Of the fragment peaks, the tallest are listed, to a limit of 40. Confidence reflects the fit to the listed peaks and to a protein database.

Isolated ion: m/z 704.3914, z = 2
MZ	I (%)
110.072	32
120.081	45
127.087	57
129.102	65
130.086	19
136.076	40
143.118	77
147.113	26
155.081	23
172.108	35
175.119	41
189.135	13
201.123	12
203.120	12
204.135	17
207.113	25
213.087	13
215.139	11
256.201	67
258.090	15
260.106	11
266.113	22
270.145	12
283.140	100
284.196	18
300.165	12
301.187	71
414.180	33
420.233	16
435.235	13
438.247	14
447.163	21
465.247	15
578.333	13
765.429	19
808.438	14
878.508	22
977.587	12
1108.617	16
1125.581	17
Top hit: (carb)-KQMVIDVLHPGK (prob. 0.60) / K(carb)QMVIDVLHPGK (prob. 0.30)
Species: Homo sapiens; Observed mass: 1406.768 Da
Fragment matches (top candidate):
110.072  imm. H
129.102  y1-H2O
130.086  y1-NH3
147.113  y1
172.108  b1
204.135  y2
283.140  b2-NH3
300.165  b2
301.187  y3
414.180  b3-NH3
420.233  y4-H2O
438.247  y4
465.247  internal DVLH
765.429  y7
878.508  y8
977.587  y9
1108.617  y10

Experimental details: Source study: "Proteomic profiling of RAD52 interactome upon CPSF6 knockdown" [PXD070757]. Sample origin: Homo sapiens. Sample details: strain: HEK293T; material: cells; genotype: control shRNA; treatment: RAD52-FLAG bait; extract: anti-FLAG immunoprecipitation. Digest: trypsin. Spectra were recorded on Q Exactive using HCD fragmentation.